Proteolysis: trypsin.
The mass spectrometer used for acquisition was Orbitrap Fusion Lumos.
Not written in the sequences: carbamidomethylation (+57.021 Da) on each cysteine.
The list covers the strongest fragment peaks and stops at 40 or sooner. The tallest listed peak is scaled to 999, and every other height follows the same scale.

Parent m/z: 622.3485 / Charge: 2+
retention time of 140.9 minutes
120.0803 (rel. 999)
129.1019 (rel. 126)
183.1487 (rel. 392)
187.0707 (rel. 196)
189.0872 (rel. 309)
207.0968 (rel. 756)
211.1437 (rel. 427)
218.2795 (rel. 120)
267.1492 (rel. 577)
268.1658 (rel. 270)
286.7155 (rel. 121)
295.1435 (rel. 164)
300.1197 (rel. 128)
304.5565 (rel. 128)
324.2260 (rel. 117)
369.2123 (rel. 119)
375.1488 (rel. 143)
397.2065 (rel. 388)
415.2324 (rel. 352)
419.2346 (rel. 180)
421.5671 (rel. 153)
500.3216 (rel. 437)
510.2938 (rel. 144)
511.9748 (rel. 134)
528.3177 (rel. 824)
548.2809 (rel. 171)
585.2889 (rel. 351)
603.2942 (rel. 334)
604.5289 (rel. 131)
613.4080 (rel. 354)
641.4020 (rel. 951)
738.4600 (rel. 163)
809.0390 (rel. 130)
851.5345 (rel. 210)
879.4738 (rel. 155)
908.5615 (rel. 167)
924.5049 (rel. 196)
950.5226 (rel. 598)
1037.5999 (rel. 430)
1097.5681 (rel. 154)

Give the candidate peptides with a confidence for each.
IPIGFIPLGETS
Confidence: 99%

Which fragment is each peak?
  207.0968 y2
  603.2942 y6
  211.1437 b2
  324.2260 b3
  528.3177 b5
  641.4020 b6
  738.4600 b7
  851.5345 b8
  908.5615 b9
  1037.5999 b10
  189.0872 y2-H2O
  375.1488 y4-H2O
  585.2889 y6-H2O
  183.1487 a2
  500.3216 a5
  613.4080 a6
  187.0707 int GE
  268.1658 int PIG
  397.2065 int PLGE
  415.2324 int PIGF
  120.0803 F immonium

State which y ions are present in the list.
y2 and y6.

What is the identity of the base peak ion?
m/z 120.0803 corresponds to F immonium, i.e. the immonium ion of phenylalanine.

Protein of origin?
Acylglycerol kinase, mitochondrial (AGK, Q53H12), residues 147 to 158.

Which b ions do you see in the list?
b2, b3, b5, b6, b7, b8, b9 and b10.